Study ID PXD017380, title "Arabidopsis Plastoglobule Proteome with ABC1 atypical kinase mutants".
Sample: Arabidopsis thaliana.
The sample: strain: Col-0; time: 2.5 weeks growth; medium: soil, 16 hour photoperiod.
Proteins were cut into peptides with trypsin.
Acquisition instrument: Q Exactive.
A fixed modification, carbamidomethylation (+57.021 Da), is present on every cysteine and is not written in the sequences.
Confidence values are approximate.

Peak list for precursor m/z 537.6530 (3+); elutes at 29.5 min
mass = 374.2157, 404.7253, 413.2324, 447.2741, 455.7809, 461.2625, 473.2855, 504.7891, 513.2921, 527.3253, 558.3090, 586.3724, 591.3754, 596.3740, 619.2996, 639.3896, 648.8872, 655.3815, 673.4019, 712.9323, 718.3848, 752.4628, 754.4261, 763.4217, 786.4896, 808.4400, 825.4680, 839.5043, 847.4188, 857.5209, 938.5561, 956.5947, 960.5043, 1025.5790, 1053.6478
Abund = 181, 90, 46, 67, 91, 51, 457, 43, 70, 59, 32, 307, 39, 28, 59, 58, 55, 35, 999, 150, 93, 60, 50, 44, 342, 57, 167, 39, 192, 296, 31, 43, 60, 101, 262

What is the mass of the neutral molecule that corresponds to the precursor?
The neutral mass is 1609.937 Da, from (m/z − 1.00728) × 3.

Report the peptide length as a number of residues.
Number of residues: 14.

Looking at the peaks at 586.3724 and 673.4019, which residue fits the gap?
Spacing 87.0295 -> serine (S), residue mass 87.0320.

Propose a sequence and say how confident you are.
WKDKPVALSIVQAR - 99%

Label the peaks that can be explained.
374.2157 y3, 404.7253 b7-NH3++, 413.2324 b7++, 461.2625 b8-NH3++, 473.2855 y4, 504.7891 b9-NH3++, 513.2921 b9++, 527.3253 y10++, 558.3090 b4, 586.3724 y5, 591.3754 y11++, 648.8872 y12++, 655.3815 y6-H2O, 673.4019 y6, 712.9323 y13++, 754.4261 b6, 786.4896 y7, 808.4400 b7-NH3, 825.4680 b7, 839.5043 y8-H2O, 857.5209 y8, 938.5561 b8, 956.5947 y9, 1025.5790 b9, 1053.6478 y10

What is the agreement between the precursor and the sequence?
Taking 537.6507 as the calculated m/z, the error equals +4.2 ppm.

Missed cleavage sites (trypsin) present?
Uncut after K2; total 1.